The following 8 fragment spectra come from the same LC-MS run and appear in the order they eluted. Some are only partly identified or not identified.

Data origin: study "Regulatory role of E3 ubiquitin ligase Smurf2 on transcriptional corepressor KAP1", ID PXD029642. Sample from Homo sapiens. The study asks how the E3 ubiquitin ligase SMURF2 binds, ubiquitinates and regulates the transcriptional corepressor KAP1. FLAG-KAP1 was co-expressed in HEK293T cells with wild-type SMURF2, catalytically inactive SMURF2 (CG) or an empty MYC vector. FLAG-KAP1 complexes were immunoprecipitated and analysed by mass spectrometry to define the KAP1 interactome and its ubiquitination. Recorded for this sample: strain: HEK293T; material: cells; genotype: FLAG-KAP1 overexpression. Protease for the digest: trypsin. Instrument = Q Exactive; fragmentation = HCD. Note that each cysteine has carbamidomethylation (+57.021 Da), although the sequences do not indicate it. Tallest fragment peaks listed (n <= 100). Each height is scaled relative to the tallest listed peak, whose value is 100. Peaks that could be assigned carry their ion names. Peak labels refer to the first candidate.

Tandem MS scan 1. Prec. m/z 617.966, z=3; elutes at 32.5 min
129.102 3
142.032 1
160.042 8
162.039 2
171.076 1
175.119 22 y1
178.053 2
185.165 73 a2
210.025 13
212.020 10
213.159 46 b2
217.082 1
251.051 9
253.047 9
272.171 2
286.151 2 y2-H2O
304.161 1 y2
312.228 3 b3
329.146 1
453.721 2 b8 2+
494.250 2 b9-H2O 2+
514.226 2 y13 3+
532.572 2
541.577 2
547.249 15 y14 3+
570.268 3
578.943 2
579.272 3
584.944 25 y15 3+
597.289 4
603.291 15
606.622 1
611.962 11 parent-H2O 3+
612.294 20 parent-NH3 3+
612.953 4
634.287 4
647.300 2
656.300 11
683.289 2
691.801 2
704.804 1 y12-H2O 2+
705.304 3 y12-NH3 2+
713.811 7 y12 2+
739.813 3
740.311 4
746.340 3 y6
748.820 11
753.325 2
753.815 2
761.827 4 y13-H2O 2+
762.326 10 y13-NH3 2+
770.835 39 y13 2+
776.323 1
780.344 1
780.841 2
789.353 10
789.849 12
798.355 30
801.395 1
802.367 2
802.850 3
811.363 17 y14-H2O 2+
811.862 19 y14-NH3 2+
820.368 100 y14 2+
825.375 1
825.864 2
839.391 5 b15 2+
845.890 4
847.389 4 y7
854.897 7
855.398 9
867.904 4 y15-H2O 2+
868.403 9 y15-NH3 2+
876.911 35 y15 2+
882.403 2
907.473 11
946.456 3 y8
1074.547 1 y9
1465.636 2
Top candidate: VLVNDAQKVTEGQQER plus a calcium ion in place of two protons (+37.947 Da), site not determined (confidence 90%)
Source protein: Transcription intermediary factor 1-beta (TRIM28, Q13263)

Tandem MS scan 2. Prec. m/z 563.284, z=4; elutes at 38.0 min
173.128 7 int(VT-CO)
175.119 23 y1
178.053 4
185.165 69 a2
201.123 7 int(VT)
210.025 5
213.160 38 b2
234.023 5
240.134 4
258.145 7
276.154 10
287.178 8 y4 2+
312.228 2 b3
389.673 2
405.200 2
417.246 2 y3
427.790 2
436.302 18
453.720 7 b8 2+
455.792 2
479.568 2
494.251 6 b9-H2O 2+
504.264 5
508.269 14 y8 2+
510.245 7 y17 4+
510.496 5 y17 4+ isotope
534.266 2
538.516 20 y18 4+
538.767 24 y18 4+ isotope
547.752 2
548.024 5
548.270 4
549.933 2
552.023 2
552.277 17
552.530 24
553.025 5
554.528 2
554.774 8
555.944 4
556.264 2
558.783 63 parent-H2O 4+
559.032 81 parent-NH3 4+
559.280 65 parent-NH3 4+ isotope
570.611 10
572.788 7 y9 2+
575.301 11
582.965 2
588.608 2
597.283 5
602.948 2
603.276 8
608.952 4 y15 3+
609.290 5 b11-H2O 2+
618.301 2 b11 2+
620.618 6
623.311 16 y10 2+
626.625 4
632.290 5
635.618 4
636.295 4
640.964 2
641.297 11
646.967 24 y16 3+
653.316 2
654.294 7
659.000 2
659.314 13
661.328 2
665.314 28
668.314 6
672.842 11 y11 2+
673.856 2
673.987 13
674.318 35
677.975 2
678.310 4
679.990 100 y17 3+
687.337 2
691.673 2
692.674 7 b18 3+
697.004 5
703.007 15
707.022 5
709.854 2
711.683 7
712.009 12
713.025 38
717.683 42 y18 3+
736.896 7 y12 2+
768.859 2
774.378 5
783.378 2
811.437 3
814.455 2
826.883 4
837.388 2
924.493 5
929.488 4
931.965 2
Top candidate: VLVNDAQKVTEGQQERLER, carrying a calcium ion in place of two protons (+37.947 Da) at an undetermined site (confidence 90%)
Source protein: Transcription intermediary factor 1-beta (TRIM28, Q13263)

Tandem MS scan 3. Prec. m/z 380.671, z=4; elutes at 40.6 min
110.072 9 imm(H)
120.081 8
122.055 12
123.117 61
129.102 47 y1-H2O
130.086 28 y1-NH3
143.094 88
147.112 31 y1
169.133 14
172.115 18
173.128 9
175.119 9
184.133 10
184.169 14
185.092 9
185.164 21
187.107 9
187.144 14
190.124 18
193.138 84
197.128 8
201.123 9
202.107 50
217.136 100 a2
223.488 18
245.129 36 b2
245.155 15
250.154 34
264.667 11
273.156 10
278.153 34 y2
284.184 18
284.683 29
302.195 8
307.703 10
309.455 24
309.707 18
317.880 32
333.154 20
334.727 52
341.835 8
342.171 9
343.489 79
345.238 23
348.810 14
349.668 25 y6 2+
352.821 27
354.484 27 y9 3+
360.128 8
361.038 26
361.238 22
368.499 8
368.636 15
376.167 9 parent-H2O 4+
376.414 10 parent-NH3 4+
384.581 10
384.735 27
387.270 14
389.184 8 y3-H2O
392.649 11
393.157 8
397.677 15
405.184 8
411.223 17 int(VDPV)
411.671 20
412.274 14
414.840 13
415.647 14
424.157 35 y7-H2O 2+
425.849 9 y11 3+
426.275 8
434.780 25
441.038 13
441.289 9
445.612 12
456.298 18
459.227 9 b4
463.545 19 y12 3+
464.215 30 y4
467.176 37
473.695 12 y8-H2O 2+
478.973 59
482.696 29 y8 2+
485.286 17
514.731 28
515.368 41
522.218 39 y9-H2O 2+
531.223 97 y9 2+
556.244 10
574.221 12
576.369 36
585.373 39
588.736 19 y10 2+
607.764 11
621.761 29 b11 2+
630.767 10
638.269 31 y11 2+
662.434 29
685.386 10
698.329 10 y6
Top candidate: MIVDPVEPHGEMK + a calcium ion in place of two protons (+37.947 Da) (site open) (confidence 90%)
Source protein: Transcription intermediary factor 1-beta (TRIM28, Q13263)

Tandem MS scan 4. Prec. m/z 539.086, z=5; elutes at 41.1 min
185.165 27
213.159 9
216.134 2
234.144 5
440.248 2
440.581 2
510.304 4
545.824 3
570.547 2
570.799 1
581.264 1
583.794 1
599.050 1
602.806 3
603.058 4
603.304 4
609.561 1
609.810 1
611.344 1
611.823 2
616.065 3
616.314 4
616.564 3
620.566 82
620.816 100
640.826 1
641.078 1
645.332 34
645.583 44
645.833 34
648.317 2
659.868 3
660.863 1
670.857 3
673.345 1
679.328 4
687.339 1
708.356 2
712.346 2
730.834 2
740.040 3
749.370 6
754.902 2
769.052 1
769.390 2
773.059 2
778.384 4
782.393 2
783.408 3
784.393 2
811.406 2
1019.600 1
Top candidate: no peptide assigned

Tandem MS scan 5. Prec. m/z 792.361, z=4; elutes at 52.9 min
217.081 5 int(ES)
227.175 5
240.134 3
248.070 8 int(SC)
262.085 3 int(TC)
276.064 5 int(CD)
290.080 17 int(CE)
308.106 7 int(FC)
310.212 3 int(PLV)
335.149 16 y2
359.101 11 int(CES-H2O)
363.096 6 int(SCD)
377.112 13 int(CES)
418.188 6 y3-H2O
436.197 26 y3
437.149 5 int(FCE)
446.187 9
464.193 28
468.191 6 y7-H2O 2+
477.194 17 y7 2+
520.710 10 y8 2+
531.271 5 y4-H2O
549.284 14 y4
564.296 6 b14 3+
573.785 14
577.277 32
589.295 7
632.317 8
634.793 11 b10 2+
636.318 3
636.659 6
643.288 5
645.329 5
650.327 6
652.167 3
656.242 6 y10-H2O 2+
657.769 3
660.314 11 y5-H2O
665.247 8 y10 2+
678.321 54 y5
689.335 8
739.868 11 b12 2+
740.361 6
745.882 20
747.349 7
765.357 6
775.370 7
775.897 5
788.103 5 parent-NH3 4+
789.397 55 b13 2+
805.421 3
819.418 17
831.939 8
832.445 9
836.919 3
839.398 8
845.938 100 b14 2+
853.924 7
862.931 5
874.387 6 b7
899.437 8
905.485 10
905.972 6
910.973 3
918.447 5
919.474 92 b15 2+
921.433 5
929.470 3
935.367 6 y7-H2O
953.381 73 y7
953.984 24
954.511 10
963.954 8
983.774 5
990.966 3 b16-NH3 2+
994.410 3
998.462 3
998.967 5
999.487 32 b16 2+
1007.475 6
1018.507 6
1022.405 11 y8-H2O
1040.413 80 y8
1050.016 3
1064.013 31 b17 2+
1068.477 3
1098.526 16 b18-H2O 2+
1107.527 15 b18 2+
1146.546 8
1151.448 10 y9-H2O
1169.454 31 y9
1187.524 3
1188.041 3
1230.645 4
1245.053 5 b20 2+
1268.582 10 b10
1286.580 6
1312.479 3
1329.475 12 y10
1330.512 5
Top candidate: TVYCNVHKHEPLVLFCESCDT[Formyl]LTCR (confidence 65%); TVYCNVHKHEPLVLFCESCDTLT[Formyl]CR (confidence 20%)
Source protein: Transcription intermediary factor 1-beta (TRIM28, Q13263)

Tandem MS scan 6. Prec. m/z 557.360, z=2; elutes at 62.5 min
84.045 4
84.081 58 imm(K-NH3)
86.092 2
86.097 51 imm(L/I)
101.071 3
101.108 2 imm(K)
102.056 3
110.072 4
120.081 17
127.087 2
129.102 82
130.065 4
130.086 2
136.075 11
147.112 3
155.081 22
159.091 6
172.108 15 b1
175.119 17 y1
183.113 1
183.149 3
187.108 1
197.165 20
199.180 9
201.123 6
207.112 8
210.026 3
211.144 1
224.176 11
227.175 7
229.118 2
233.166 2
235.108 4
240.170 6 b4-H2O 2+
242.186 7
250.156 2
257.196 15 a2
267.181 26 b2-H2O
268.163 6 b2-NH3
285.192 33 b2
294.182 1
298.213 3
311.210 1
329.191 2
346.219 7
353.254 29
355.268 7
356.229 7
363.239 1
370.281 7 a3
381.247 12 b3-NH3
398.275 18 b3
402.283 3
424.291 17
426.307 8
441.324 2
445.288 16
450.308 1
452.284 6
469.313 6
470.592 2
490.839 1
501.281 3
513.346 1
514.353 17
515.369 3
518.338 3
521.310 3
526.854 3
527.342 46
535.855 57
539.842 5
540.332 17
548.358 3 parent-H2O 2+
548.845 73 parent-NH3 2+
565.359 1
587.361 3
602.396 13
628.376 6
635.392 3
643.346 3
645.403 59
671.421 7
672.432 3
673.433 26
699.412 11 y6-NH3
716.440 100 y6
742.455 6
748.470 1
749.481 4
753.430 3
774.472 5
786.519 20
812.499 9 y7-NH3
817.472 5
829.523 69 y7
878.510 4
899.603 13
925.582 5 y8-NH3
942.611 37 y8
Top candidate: [Carbamyl]-KLLVNKSIR (confidence 55%); K[Carbamyl]LLVNKSIR (confidence 30%)
Source protein: Isoform PDE4B3 of 3',5'-cyclic-AMP phosphodiesterase 4B (PDE4B, Q07343-3)

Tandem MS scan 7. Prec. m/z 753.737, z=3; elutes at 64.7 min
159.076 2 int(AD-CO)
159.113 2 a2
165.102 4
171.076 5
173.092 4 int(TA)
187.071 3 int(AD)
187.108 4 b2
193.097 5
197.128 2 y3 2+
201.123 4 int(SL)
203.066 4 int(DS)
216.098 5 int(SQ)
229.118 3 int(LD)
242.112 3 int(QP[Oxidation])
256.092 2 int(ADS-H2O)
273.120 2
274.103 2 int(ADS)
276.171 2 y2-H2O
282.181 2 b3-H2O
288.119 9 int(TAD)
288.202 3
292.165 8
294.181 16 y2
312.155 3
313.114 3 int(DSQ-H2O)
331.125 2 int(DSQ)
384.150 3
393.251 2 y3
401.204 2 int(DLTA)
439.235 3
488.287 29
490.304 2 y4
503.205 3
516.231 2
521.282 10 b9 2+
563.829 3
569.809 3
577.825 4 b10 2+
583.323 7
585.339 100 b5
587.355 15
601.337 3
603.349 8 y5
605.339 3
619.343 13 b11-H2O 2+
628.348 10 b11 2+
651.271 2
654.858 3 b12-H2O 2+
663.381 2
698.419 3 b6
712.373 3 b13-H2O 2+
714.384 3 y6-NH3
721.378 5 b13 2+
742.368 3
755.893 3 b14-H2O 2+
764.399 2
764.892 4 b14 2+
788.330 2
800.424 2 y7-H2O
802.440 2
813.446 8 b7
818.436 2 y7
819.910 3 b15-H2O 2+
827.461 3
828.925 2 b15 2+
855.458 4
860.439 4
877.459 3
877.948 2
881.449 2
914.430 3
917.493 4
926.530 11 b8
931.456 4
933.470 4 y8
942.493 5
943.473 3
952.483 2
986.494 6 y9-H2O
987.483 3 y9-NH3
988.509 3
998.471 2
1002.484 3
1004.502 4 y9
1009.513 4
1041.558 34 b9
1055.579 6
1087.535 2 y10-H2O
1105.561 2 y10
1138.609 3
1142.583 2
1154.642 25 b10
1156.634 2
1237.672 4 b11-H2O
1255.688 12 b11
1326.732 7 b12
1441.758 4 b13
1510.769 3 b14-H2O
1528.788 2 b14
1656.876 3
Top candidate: VSLERLDLDLTADSQP[Oxidation]PVFK (confidence 60%); VSLERLDLDLTADSQPP[Oxidation]VFK (confidence 15%)

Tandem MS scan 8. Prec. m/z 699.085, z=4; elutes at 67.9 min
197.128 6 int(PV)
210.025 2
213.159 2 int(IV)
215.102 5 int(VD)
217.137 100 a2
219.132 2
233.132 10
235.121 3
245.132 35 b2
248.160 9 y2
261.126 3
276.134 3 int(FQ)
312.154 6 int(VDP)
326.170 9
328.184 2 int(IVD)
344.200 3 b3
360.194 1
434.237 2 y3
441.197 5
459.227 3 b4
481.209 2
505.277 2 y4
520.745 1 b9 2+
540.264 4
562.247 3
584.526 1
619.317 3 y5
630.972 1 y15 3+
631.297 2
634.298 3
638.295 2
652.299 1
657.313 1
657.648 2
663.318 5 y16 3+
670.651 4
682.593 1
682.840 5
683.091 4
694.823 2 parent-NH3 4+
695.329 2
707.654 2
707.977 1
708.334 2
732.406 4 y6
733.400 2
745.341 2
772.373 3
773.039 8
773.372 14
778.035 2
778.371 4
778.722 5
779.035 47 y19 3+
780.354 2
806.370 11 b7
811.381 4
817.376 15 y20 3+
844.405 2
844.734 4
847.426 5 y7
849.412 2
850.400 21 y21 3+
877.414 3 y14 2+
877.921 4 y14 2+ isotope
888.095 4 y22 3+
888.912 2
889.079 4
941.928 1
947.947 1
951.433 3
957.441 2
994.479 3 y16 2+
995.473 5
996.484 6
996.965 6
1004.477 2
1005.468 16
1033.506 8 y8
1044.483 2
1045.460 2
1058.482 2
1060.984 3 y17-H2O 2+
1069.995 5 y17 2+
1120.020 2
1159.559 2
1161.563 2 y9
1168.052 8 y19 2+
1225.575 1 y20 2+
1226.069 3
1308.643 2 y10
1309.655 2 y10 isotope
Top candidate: MIVDPVEPHGEMKFQWDLNAWTK + a sodium ion in place of a proton (+21.982 Da) (site open) (confidence 90%)
Source protein: Transcription intermediary factor 1-beta (TRIM28, Q13263)